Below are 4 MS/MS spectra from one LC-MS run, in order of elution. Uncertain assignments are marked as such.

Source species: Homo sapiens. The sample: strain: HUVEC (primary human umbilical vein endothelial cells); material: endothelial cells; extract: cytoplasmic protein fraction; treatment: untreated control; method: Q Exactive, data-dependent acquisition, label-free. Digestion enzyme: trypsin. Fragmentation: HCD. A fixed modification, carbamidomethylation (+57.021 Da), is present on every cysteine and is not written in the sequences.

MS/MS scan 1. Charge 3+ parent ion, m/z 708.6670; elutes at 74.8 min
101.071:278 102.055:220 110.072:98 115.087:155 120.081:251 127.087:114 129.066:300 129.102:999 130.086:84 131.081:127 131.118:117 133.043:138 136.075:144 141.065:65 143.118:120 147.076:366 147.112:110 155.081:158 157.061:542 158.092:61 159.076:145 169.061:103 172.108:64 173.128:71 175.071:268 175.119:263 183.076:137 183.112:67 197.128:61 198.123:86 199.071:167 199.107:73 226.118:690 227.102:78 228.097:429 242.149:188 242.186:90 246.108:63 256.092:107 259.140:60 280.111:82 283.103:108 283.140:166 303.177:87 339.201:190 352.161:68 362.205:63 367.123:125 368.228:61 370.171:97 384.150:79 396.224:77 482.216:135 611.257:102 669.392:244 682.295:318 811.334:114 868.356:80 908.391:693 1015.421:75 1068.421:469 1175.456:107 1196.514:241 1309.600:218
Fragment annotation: y1+ +R 175.119, y3+ +CF 482.216, y4+ +E 611.257, y5+ +A 682.295, y6+ +E 811.334, y7+ +P 908.391, y8+ +C 1068.421, y9+ +K 1196.514, y10+ +L 1309.600, b2+ +SS 175.071, b3+ +A 246.108, y1-NH3+ 158.092, b2-H2O+ 157.061, b3-H2O+ 228.097, a2+ 147.076, internal GPQ 283.140, internal PQI 339.201, internal SGPQ 370.171, internal GPQI 396.224, immonium Q 101.071, immonium E 102.055, immonium F 120.081, immonium C(cam) 133.043
Best match: SSASSGPQILKCPEAECFR (0.99)
PTMs: only the fixed ones
Theoretical neutral mass: 2122.9776 Da
Explained intensity: 49%
Source protein: Integrin alpha-5 (ITGA5, P08648)
Precursor neutral mass: 2122.979 Da
Order taken from the database: S4-I9, C17-F18

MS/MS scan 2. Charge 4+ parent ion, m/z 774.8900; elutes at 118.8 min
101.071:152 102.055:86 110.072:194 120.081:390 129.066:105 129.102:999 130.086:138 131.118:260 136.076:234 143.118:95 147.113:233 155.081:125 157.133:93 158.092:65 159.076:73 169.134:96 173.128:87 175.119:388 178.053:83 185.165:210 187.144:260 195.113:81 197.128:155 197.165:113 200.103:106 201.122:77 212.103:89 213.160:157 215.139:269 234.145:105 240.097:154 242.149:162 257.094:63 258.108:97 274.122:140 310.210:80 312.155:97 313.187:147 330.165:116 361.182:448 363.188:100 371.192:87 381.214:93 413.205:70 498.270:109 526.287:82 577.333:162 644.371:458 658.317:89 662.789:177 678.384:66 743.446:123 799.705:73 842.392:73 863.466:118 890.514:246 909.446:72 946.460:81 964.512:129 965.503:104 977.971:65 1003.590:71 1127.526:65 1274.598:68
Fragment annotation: y1+ +R 175.119, y3+ +GE 361.182, y24+++ 909.446, y1-NH3+ 158.092, y17-NH3++ 977.971, immonium Q 101.071, immonium E 102.055
Best match: KIQ(deam)ALQQQADEAEDRAQGLQRELDGER (0.10) or KIQALQQ(deam)QADEAEDRAQGLQRELDGER (0.10) or KIQALQQQADEAEDRAQGLQRELDGER picked at isotope +1 (0.10) or KIQALQQQ(deam)ADEAEDRAQGLQRELDGER (0.10) or other (0.60)
Precursor neutral mass: 3095.531 Da

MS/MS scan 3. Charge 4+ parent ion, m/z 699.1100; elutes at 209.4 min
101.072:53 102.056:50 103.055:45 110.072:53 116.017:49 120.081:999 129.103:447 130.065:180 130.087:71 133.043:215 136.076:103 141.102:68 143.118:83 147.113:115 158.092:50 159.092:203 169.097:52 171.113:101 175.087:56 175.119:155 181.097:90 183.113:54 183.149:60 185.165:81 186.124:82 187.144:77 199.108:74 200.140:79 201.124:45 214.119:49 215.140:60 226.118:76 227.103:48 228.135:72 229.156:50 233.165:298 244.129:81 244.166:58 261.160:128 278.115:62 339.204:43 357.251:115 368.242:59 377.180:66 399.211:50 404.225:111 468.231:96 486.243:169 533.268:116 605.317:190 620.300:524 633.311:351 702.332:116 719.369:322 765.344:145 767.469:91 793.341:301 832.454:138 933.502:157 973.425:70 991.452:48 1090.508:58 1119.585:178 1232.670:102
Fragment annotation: y1+ +R 175.119, y3+ +QT 404.225, y4+ +E 533.268, y5+ +S 620.300, y6+ +V 719.369, y7+ +L 832.454, y8+ +T 933.502, y9+ +W 1119.585, y10+ +L 1232.670, b3+ +RNQ 399.211, b4+ +S 486.243, b5+ +F 633.311, b6+ +C 793.341, b8+ +PT 991.452, b9+ +V 1090.508, y1-NH3+ 158.092, b4-H2O+ 468.231, b8-H2O+ 973.425, a5+ 605.317, a6+ 765.344, internal PT-CO 171.113, internal PT-H2O 181.097, internal TV-H2O 183.113, internal VN-CO 186.124, internal TL-CO 187.144, internal PT 199.108, internal NL-CO 200.140, internal TV 201.124, internal VN 214.119, internal TL 215.140, internal NL 228.135, internal DK 244.129, immonium Q 101.072, immonium E 102.056, immonium F 120.081, immonium C(cam) 133.043, immonium W 159.092
Best match: RNQSFCPTVNLDKLWTLVSEQTR picked at isotope +1 (0.90)
PTMs: only the fixed ones
Theoretical neutral mass: 2791.4075 Da
Explained intensity: 68%
Source protein: Large ribosomal subunit protein uL15 (RPL27A, P46776)
Precursor neutral mass: 2792.411 Da (M+1 peak)
Order taken from the database: R1-Q3, P7-T8, N10-K13, Q21-T22

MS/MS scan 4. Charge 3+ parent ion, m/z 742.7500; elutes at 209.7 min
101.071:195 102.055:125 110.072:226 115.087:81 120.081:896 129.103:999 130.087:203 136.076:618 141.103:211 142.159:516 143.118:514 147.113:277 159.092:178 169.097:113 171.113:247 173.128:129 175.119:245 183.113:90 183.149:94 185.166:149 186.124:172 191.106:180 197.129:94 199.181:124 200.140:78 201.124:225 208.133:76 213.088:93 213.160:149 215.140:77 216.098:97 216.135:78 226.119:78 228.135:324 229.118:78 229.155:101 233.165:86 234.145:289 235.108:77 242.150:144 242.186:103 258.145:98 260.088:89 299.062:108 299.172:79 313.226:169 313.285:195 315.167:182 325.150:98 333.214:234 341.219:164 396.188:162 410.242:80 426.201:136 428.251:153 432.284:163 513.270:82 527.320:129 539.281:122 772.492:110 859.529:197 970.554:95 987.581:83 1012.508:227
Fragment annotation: y1+ +K 147.113, y2+ +S 234.145, y3+ +V 333.214, y4+ +V 432.284, y8+ 772.492, y9+ +S 859.529, y10+ +Q 987.581, b2+ +AV 171.113, b3+ +G 228.135, b4+ +I 341.219, y1-H2O+ 129.103, y1-NH3+ 130.087, y2-H2O+ 216.135, y4-NH3++ 208.133, y10-NH3+ 970.554, a2+ 143.118, a3+ 200.140, a4+ 313.226, internal LSG 258.145, internal SGD 260.088, internal GIQ 299.172, internal SGGL 315.167, immonium Q 101.071
Best match: AVGIQGN(deam)LSGDLLQSGGLLVVSK (0.35) or AVGIQGNLSGDLLQ(deam)SGGLLVVSK (0.20) or AVGIQ(deam)GNLSGDLLQSGGLLVVSK (0.20) or AVGIQGNLSGDLLQSGGLLVVSK picked at isotope +1 (0.15)
Source protein: Prostamide/prostaglandin F synthase (PRXL2B, Q8TBF2)
Precursor neutral mass: 2225.228 Da